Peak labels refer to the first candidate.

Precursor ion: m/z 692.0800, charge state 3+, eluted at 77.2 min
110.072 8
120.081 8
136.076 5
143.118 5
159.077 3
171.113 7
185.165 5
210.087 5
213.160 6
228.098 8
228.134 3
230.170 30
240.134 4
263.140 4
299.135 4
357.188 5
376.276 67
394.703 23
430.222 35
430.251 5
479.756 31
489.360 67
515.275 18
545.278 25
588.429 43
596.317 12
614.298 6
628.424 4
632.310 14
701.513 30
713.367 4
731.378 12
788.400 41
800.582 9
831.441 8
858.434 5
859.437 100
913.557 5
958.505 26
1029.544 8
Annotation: 376.28 is y1, 489.36 is y2, 588.43 is y3, 701.51 is y4, 800.58 is y5, 430.25 is b2, 545.28 is b3, 632.31 is b4, 731.38 is b5, 788.40 is b6, 859.44 is b7, 958.51 is b8, 1029.54 is b9, 614.30 is b4-H2O, 713.37 is b5-H2O, 831.44 is a7, 143.12 is internal AV-CO, 159.08 is internal AS, 171.11 is internal AV, 185.17 is internal VL-CO, 213.16 is internal VL, 228.13 is internal VGA, 230.17 is tag ion
Interpretation: [+229.1629]-AEN[+0.9840]SVGAVASSAVLVIK[+229.1629] (almost certain)
PTMs: a TMT 6/10/11-plex tag on the N-terminus, deamidation on N3 and a TMT 6/10/11-plex tag on K17
Molecular formula: C86[13C]8H162N20[15N]2O29
Calculated mass: 2073.2087 Da
Error: +4.6 ppm
Matched intensity: 74%
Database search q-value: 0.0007
Order not shown by the fragments: A1-E2, S10-A12

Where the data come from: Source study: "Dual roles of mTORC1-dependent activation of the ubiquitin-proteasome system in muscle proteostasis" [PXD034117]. Taxon: Mus musculus. Conditions of this sample: material: skeletal muscle. Digestion enzyme: trypsin. Measurements were performed with Q Exactive HF as the instrument.